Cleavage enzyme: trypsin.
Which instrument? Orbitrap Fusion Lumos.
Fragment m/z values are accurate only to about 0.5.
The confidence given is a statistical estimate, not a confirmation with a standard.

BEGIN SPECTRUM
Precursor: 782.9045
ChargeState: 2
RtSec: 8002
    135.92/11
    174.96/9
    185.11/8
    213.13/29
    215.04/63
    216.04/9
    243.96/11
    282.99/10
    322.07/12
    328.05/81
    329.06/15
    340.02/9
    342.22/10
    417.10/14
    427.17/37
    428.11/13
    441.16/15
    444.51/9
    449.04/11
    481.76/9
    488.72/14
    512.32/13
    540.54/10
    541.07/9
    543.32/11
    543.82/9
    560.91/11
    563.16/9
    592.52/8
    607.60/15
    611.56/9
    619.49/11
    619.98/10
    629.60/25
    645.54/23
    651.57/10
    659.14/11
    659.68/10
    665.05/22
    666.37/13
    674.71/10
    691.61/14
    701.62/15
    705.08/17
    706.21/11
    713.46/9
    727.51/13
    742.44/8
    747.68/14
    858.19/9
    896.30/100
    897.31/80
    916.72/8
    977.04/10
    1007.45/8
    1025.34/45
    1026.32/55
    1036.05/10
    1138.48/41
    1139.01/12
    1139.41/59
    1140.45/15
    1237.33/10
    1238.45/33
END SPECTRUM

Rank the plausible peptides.
1. DVLVLEPNSEFFR: 99%

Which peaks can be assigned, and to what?
y(1)+ 174.96
y(2)+ 322.07
y(7)+ 896.30
y(8)+ 1025.34
y(9)+ 1138.48
y(10)++ 619.49
b(2)+ 215.04
b(3)+ 328.05
b(4)+ 427.17
a(5)+ 512.32
b(4)+ isotope 428.11